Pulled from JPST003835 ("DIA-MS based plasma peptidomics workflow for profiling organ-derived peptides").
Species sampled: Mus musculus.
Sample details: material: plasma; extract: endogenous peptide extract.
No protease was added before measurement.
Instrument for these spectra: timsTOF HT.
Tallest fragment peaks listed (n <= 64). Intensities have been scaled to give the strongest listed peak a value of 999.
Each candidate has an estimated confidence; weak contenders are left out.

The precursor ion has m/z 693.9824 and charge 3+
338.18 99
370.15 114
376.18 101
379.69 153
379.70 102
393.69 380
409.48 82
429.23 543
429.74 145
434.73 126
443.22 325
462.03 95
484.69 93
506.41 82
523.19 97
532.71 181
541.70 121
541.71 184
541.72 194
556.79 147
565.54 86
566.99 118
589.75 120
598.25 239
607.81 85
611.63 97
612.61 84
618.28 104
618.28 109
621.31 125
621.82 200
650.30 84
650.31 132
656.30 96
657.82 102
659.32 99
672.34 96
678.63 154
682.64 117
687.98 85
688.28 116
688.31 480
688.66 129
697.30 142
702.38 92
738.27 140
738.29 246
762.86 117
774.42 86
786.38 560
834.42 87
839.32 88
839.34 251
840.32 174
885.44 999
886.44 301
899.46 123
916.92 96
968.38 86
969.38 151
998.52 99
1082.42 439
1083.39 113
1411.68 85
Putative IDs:
  VETRDGQVINETSQHHDD, 90%
Modified residues: none | Formula: C83H130N28O35 | Monoisotopic mass: 2078.9253 Da | Error: +0.0 ppm | Backbone bonds with an ion: 7 of 17 | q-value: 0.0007 | Protein match: Vimentin (Vim, P20152) | Position in protein: 447-464 | Taxon: Mus musculus | Observed mass: 2078.925 Da
Explained peaks: 393.69 [b7 2+], 443.22 [b8 2+], 484.69 [y8 2+], 523.19 [y4], 532.71 [y9-H2O 2+], 541.71 [y9 2+], 556.79 [b10 2+], 598.25 [y10 2+], 621.31 [b11 2+], 687.98 [prec-H2O 3+], 688.31 [prec-NH3 3+], 738.29 [y6], 786.38 [b7], 839.32 [y7], 885.44 [b8], 968.38 [y8], 998.52 [b9], 1082.42 [y9], 1411.68 [b13-H2O]